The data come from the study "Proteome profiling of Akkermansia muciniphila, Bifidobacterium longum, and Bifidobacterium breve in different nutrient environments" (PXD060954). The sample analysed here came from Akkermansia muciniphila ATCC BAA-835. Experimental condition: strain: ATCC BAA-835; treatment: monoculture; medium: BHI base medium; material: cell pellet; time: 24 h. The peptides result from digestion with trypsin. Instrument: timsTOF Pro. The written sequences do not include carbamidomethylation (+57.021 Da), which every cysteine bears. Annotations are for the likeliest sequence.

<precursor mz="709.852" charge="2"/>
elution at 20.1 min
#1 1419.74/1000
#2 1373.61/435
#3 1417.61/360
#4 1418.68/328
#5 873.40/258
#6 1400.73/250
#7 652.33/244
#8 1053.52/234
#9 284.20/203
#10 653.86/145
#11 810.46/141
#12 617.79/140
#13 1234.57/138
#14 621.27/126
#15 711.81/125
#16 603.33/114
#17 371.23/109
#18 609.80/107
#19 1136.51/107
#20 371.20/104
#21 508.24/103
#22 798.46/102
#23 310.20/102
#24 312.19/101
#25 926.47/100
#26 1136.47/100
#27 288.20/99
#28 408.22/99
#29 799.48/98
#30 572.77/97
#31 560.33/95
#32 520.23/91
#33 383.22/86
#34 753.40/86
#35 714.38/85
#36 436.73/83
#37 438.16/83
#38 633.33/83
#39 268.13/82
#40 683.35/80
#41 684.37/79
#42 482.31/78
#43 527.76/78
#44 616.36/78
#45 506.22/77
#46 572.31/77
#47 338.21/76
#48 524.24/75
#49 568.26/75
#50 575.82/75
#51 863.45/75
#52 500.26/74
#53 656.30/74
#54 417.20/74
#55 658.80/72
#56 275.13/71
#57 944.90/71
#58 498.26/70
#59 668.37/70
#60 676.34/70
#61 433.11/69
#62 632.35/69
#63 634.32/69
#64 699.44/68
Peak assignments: y4 (524.24), y7 +SVY (873.40), y9^2 +FD (568.26), y10 +V (1234.57), y10^2 (617.79), b3 +ALV (284.20), b6 +FDS (633.33), b7-H2O (714.38)
Assignment: ALVFDSVYDAYR
Posterior probability: 90%
Formula: C66H95N15O20 | Share of listed intensity explained: 13% | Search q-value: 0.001 | Species: Akkermansia muciniphila